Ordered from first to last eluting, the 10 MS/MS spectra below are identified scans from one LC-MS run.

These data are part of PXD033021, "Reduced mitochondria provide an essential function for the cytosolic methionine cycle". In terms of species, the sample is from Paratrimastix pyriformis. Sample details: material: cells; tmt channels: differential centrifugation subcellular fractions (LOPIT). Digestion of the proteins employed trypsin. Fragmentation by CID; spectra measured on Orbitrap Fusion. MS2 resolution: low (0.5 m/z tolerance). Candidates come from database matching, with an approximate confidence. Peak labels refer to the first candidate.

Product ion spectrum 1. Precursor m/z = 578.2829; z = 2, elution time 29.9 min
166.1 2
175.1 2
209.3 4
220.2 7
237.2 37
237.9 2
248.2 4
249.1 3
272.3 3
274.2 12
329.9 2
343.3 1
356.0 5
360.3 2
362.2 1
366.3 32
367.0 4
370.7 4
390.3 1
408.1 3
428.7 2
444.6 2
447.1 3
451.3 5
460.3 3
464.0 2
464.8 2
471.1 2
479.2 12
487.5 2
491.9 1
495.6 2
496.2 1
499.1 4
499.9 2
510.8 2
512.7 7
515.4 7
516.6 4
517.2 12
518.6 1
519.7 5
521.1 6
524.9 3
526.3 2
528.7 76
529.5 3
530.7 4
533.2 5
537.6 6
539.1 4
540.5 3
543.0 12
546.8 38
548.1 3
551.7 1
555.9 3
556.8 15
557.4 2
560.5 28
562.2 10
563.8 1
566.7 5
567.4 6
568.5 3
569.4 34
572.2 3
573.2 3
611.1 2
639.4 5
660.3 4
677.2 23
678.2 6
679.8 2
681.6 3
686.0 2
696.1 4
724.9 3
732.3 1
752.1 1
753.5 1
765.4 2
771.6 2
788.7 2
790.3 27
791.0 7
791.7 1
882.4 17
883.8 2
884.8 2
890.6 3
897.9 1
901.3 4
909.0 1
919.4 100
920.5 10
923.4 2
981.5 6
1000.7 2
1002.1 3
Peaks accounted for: y1 +R 175.1; y2 +V 274.2; y4 +GE 460.3; y5 +G 517.2; y6 +C[+57.0215] 677.2; y7 +L 790.3; y8 +E 919.4; y9++ +H 528.7; b2 +VH 237.2; b3 +E 366.3; b4 +L 479.2; b5 +C[+57.0215] 639.4; b8 +GGE 882.4; b9 +V 981.5; y6-NH3 660.3; y8-H2O 901.3; a2 209.3; precursor-H2O++ 569.4; y8 isotope 920.5
Leading candidate: VHELC[+57.0215]GGEVR (confidence 0.99)

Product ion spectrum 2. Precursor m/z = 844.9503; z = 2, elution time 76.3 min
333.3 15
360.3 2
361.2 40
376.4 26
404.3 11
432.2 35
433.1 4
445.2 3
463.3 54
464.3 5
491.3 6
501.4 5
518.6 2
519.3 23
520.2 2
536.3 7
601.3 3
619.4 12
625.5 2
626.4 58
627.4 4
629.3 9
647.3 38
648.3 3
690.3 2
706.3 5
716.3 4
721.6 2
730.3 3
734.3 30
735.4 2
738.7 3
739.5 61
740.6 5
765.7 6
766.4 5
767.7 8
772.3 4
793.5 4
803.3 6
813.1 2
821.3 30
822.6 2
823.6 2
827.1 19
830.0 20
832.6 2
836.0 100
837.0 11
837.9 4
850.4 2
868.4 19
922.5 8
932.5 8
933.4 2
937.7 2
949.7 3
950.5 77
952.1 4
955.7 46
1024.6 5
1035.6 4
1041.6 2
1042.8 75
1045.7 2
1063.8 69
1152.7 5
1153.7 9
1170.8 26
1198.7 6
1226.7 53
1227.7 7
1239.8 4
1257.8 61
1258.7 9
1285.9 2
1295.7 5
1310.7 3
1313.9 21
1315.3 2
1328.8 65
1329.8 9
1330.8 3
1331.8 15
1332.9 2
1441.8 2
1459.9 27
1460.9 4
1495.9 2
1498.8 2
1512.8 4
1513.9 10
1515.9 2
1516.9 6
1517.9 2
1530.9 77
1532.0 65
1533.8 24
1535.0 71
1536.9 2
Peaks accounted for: y1 +K[+229.1629] 376.4; y2 +S 463.3; y3 +Y 626.4; y4 +L 739.5; y5 +Q[+0.9840] 868.4; y6 +S 955.7; y7 +S 1042.8; y8 +Q 1170.8; y9 +S 1257.8; y10 +A 1328.8; b1 +[+229.1629]-M 361.2; b2 +A 432.2; b3 +S 519.3; b4 +Q 647.3; b5 +S 734.3; b6 +S 821.3; b7 +Q[+0.9840] 950.5; b8 +L 1063.8; b9 +Y 1226.7; b10 +S 1313.9; y4-H2O 721.6; y6-H2O 937.7; y7-H2O 1024.6; y8-H2O 1152.7; y8-NH3 1153.7; y9-H2O 1239.8; y10-H2O 1310.7; b3-H2O 501.4; b6-H2O 803.3; b7-H2O 932.5; b8-H2O 1045.7; b10-H2O 1295.7; a1 333.3; a2 404.3; a3 491.3; a4 619.4; a6 793.5; a8 1035.6; a9 1198.7; b4-H2O or y9++ 629.3; precursor-H2O++ 836.0; b2 isotope 433.1; y2 isotope 464.3; b3 isotope 520.2; y3 isotope 627.4; b4 isotope 648.3; b5 isotope 735.4; y4 isotope 740.6; b9 isotope 1227.7; y9 isotope 1258.7; y10 isotope 1329.8
Leading candidate: [+229.1629]-MASQSSQ[+0.9840]LYSK[+229.1629] (confidence 0.99)

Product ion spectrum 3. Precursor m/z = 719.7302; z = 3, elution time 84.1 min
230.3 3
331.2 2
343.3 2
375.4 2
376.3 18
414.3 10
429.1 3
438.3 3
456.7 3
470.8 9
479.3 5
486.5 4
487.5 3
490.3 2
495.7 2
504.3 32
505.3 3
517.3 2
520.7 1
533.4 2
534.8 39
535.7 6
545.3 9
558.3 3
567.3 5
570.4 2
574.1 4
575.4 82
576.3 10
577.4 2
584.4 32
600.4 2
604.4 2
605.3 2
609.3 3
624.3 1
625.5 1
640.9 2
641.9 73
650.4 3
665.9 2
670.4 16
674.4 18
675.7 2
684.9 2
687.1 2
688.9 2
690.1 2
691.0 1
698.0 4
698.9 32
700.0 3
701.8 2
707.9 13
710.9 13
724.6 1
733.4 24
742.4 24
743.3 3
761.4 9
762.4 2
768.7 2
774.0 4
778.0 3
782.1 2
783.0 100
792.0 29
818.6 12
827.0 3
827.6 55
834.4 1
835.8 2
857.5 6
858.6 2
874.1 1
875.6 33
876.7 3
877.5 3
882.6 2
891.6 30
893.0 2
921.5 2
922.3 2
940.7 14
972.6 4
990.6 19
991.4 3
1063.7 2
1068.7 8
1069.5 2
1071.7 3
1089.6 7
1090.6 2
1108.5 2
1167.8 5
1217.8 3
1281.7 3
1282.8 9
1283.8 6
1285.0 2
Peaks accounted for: y1 +K[+229.1629] 376.3; y2 +Q 504.3; y3 +A 575.4; y4 +V 674.4; y5 +S 761.4; y6 +G 818.6; y7 +G 875.6; y7++ 438.3; y8 +N[+0.9840] 990.6; y9 +V 1089.6; y9++ 545.3; y10 +Q 1217.8; y10++ 609.3; y11++ +I 665.9; b3 +[+229.1629]-SHI 567.3; b5++ +ME 414.3; b6 +I 940.7; b6++ 470.8; b7 +Q 1068.7; b7++ 534.8; b8 +V 1167.8; b8++ 584.4; b9 +N[+0.9840] 1282.8; b9++ 641.9; b10++ +G 670.4; b11++ +G 698.9; b12++ +S 742.4; b13++ +V 792.0; b14++ +A 827.6; b15++ +Q 891.6; y7-H2O 857.5; y8-H2O 972.6; y9-H2O 1071.7; b12-H2O++ 733.4; b13-H2O++ 783.0; y2 isotope 505.3; y3 isotope 576.3; y5 isotope 762.4; y7-H2O isotope 858.6; y7 isotope 876.7; y8 isotope 991.4; b7 isotope 1069.5; y9 isotope 1090.6; b9 isotope 1283.8
Leading candidate: [+229.1629]-SHIMEIQVN[+0.9840]GGSVAQK[+229.1629] (confidence 0.99)

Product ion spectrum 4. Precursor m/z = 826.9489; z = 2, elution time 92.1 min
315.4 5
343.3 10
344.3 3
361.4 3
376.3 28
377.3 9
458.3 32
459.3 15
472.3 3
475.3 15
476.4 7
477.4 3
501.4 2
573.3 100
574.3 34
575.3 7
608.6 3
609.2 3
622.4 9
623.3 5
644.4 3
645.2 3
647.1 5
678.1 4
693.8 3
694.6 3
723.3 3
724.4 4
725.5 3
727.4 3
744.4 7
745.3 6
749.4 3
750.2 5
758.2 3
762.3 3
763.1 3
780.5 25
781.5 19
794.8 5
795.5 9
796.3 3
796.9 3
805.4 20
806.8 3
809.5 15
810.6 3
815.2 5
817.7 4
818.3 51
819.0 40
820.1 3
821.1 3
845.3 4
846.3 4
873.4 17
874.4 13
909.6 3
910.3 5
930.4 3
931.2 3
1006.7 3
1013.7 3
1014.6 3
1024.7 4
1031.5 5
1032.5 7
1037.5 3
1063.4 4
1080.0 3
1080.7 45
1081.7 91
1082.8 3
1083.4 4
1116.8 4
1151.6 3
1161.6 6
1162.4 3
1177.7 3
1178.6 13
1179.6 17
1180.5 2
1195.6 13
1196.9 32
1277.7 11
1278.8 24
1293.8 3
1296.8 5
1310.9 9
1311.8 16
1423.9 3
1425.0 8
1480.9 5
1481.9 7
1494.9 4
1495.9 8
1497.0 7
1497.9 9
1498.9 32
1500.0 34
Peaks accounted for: y1 +K[+229.1629] 376.3; y2 +V 475.3; y3 +F 622.4; y5 +GT 780.5; y6 +E 909.6; y8 +GN 1080.7; y9 +N[+0.9840] 1195.6; b1 +[+229.1629]-L 343.3; b2 +D 458.3; b3 +N[+0.9840] 573.3; b5 +GN 744.4; b6 +E 873.4; b7 +G 930.4; b8 +T 1031.5; b10 +FV 1277.7; y9-H2O 1177.7; b5-NH3 727.4; b9-NH3 1161.6; a1 315.4; b9 or y9-NH3 1178.6; precursor-H2O++ 818.3; y1 isotope 377.3; b3 isotope 574.3; b9-NH3 isotope 1162.4
Leading candidate: [+229.1629]-LDN[+0.9840]GNEGTFVK[+229.1629] (confidence 0.98)

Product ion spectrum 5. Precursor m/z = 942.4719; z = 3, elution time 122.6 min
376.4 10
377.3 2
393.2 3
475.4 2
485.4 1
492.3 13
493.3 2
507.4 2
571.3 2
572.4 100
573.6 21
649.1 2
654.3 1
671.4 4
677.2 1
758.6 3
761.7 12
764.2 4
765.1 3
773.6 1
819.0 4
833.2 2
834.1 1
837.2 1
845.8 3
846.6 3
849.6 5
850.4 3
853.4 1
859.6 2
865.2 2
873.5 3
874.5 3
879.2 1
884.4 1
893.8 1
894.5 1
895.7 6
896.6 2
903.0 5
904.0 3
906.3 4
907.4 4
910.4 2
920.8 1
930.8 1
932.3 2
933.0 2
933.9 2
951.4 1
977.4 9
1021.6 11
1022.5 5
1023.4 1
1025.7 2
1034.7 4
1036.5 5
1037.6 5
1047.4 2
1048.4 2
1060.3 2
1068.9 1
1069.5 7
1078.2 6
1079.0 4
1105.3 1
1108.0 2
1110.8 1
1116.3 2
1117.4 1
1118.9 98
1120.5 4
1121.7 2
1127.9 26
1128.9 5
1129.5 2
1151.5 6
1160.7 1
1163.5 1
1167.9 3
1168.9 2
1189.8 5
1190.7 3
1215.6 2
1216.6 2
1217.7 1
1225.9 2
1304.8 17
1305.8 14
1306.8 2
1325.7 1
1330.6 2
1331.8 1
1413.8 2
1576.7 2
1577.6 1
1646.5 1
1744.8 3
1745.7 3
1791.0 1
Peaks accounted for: y1 +K[+229.1629] 376.4; y2 +V 475.4; y3 +P 572.4; y4 +V 671.4; y5 +S 758.6; y6 +D 873.5; y7 +Y 1036.5; y11++ 761.7; y12++ +D 819.0; y14++ +PA 903.0; b1 +[+229.1629]-Y 393.2; b2 +V 492.3; b7 1021.6; b9 +PA 1189.8; b10 +D 1304.8; b14++ 895.7; b15++ +Y 977.4; b16++ +D 1034.7; b17++ +S 1078.2; b18++ +V 1127.9; b20++ +PV 1225.9; b3-H2O 571.3; y18++ or b18-H2O++ 1118.9; y1 isotope 377.3; b2 isotope 493.3; y3 isotope 573.6; b7 isotope 1022.5; b9 isotope 1190.7; b10 isotope 1305.8
Leading candidate: [+229.1629]-YVPSTEDPADPQ[+0.9840]C[+57.0215]VYDSVPVK[+229.1629] (confidence 0.90)

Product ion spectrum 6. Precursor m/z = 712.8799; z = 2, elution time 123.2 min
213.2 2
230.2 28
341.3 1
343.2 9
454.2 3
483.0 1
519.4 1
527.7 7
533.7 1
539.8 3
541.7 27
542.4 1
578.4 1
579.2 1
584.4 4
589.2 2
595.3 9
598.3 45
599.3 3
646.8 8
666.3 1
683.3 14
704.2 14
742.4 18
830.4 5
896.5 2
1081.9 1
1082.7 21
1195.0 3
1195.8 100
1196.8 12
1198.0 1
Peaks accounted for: y2 +PN 230.2; y6 683.3; y7 +F 830.4; b3 +[+229.1629]-LHD 595.3; b4 +F 742.4; b6 +PG 896.5; b7 +W 1082.7; b8 +L 1195.8; b8++ 598.3; b9++ +P 646.8; y3 or b1 343.2; y9++ or b7++ 541.7; precursor-H2O++ 704.2; b8 isotope 1196.8
Leading candidate: [+229.1629]-LHDFPGWLPN (confidence 0.99)

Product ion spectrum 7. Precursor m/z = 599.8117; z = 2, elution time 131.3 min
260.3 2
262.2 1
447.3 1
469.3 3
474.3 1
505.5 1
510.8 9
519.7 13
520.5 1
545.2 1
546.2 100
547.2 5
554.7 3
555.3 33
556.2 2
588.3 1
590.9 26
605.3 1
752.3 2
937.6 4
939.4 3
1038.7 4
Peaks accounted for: y3 +TAA 262.2; b2 +[+229.1629]-MI 474.3; b4 +MF 752.3; b7 +GGA 937.6; b8 +T 1038.7; precursor-H2O++ 590.9
Leading candidate: [+229.1629]-MIMFGGATAA (confidence 0.90)

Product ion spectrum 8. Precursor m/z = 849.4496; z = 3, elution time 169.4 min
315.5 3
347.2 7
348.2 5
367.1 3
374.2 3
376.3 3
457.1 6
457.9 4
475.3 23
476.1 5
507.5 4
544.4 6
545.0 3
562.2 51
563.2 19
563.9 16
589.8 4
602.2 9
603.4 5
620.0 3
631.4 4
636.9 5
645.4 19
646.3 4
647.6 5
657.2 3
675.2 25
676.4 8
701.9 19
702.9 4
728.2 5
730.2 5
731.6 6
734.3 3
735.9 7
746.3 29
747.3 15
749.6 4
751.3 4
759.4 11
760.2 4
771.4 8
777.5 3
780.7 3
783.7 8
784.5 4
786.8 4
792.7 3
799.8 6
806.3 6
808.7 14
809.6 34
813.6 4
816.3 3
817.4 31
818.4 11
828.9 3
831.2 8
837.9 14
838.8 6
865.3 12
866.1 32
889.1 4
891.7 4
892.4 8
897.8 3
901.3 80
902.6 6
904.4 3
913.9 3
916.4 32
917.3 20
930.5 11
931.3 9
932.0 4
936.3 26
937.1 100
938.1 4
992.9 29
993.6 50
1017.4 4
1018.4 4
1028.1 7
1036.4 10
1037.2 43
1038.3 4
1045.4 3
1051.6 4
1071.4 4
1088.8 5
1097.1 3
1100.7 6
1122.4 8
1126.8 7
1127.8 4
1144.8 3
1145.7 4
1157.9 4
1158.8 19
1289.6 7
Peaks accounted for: y3 +N[+0.9840]GR 347.2; y4 +Q 475.3; y5 +S 562.2; y6 +L 675.2; y7 +A 746.3; y8 +A 817.4; y9 +L 930.5; b4 631.4; b5 +V 730.2; b7 +GE 916.4; b10 +PLY 1289.6; b10++ 645.4; b13++ +LDV 808.7; b14++ +L 865.3; b15++ +A 901.3; b16++ +A 936.3; b18++ +LS 1036.4; y11-H2O++ or b9++ 563.9; b11++ or y13-H2O++ 701.9; b12++ or a6 759.4; b17++ or y19-H2O++ 992.9; y5 isotope 563.2; y6 isotope 676.4; y7 isotope 747.3; y8 isotope 818.4; b7 isotope 917.3
Leading candidate: [+229.1629]-EQGSVGEPLYLDVLAALSQN[+0.9840]GR (confidence 0.95)

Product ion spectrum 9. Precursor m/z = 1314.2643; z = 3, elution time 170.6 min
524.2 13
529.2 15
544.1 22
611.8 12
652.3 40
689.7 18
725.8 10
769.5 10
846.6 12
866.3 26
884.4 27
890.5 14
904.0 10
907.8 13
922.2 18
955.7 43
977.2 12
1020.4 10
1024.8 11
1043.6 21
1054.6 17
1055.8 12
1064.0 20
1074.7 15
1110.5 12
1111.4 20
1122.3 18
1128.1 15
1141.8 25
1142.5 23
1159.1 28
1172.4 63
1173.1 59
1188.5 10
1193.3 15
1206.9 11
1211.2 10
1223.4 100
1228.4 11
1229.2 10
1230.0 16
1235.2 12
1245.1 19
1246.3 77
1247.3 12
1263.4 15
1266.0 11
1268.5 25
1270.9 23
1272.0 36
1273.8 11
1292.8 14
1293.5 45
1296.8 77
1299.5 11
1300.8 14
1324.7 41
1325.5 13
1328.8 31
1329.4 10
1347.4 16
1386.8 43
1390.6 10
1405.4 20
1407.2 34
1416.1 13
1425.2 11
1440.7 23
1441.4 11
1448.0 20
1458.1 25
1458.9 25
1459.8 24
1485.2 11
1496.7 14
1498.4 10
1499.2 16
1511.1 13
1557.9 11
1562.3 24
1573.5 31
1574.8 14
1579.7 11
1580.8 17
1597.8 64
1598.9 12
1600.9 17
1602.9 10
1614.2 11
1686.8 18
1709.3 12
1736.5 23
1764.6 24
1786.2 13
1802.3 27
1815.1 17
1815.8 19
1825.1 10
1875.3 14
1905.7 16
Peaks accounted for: y3 +WYR 524.2; y4 +Q 652.3; y6 +DV 866.3; y8 +DE 1110.5; y10 +TL 1324.7; y12 +GD 1496.7; y13 +T 1597.8; y15 +QV 1825.1; y19++ 1128.1; b9 1043.6; b11 +DL 1272.0; b12 +D 1386.8; b16 1815.1; b21++ 1172.4; y13-NH3 1580.8
Leading candidate: [+229.1629]-GGEAAEDLADLDADLEDADQVTGDTLDEDVQWYR with an M+1 precursor (confidence 0.95); or [+229.1629]-GGEAAEDLADLDADLEDADQ[+0.9840]VTGDTLDEDVQWYR (confidence 0.05)
A deamidated peptide is hard to tell from a heavier isotope of the unmodified one.

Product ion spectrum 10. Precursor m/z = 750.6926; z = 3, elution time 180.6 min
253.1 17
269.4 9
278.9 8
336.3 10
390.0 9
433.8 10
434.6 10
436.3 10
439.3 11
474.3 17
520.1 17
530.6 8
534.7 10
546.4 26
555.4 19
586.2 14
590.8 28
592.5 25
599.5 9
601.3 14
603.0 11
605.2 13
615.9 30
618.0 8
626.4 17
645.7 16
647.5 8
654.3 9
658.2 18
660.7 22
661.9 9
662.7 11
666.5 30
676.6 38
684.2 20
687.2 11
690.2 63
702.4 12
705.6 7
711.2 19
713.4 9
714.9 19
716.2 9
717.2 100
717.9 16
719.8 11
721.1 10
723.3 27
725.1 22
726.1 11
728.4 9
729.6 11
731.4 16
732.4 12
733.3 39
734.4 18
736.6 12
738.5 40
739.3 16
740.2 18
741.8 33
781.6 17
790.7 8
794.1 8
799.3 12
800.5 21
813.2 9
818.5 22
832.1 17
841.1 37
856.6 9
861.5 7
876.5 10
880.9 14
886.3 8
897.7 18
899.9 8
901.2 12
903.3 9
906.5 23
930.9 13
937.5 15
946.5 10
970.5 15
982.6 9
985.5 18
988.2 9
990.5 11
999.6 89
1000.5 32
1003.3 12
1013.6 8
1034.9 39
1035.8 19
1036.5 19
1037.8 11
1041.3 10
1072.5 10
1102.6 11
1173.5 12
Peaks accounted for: y2 +AY 253.1; y3 +W 439.3; y6 +NDM 799.3; b2 +[+229.1629]-MI 474.3; b7 937.5; b9++ +TA 555.4; b10++ +A 590.8; b11++ +A 626.4; b12++ +T 676.6; b15++ +VND 841.1; b16++ +M 906.5; b18++ +WA 1034.9; y8 or b17++ 999.6
Leading candidate: [+229.1629]-MIMFGGATAAATVNDMWAY (confidence 0.90)